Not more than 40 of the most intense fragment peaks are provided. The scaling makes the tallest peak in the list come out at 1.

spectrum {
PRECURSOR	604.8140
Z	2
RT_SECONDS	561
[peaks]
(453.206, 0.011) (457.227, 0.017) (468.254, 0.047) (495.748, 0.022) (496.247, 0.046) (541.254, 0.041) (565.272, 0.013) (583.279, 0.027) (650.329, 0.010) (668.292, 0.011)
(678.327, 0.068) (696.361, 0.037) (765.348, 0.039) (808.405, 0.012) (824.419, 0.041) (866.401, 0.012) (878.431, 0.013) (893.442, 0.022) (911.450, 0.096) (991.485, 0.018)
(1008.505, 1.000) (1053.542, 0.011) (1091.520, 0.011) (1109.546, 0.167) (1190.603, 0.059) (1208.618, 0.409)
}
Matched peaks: 468.254 [y4]; 583.279 [y5 +D]; 696.361 [y6 +I]; 824.419 [y7 +Q]; 911.450 [y8 +S]; 1008.505 [y9 +P]; 1109.546 [y10 +T]; 878.431 [b8]; 565.272 [y5-H2O]; 893.442 [y8-H2O]; 991.485 [y9-NH3]; 495.748 [y9-H2O^2]; 496.247 [y9-NH3^2]; 1208.618 [p]; 453.206 [internal-IDHS]; 541.254 [internal-PSQID]
Interpretation: VTPSQIDHSPK
Probability correct: 99%
Mods: none
Chemical formula: C52H85N15O18
Theoretical neutral mass: 1207.6197 Da
Precursor mass error: -5.2 ppm
Intensity explained: 89%
Protein match: Uncharacterized protein (PDIGIT_LOCUS11497, A0A9W4UN59)
Protein positions: 22-32

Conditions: The material is from Periconia digitata. Experimental condition: strain: Y3 (CNCM I-4278); material: mycelium. The enzyme used for digestion was trypsin. The mass spectrometer used for acquisition was timsTOF Pro.